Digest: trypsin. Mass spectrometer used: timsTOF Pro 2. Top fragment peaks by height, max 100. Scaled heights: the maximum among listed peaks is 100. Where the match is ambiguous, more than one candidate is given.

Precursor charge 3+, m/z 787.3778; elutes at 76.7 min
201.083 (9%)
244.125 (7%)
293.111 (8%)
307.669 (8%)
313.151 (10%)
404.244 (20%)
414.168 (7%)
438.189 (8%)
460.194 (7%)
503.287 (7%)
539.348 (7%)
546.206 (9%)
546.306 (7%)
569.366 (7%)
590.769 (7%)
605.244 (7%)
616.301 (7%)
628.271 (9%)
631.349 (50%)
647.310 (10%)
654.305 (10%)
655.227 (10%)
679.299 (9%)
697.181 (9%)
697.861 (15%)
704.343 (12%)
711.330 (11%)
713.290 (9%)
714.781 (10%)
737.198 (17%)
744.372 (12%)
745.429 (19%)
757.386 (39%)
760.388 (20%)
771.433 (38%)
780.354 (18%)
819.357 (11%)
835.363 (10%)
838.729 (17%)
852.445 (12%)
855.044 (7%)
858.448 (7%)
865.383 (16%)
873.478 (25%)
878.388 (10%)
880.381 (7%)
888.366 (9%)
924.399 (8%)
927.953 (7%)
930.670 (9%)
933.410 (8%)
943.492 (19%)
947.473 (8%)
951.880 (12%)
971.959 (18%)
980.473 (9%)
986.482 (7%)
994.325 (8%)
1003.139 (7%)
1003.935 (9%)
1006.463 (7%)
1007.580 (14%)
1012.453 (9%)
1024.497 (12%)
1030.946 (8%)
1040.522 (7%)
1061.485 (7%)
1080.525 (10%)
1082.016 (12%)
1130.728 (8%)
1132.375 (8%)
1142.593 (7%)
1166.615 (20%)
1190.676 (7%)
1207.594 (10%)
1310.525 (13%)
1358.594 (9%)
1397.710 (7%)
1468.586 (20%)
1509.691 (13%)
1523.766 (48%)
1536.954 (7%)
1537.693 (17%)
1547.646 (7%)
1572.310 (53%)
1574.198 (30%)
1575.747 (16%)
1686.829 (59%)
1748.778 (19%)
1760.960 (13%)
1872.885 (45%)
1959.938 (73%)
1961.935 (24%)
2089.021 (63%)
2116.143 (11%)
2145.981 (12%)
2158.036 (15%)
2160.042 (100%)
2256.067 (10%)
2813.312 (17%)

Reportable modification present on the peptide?
Yes, namely deamidation on Q8.

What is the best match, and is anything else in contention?
AEAESWYQ(deam)TKYEELQVTAGR [high, 98%]

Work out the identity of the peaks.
{"y(5)": 503.287, "y(6)": 631.349, "y(8)": 873.478, "y(12)^2": 697.861, "y(13)": 1523.766, "y(14)": 1686.829, "y(15)": 1872.885, "y(16)": 1959.938, "y(16)^2": 980.473, "y(17)": 2089.021, "y(18)": 2160.042, "y(18)^2": 1080.525, "b(2)": 201.083, "b(11)": 1358.594, "b(14)^2": 865.383, "y(6)-NH3^2": 307.669, "y(15)-H2O^2": 927.953, "y(16)-NH3^2": 971.959, "a(3)": 244.125}

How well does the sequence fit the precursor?
The theoretical m/z is 787.3729, which gives an error of +6.2 ppm.

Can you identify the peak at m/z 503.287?
That peak, m/z 503.287, is y(5): the last 5 residues (VTAGR), charge 1+.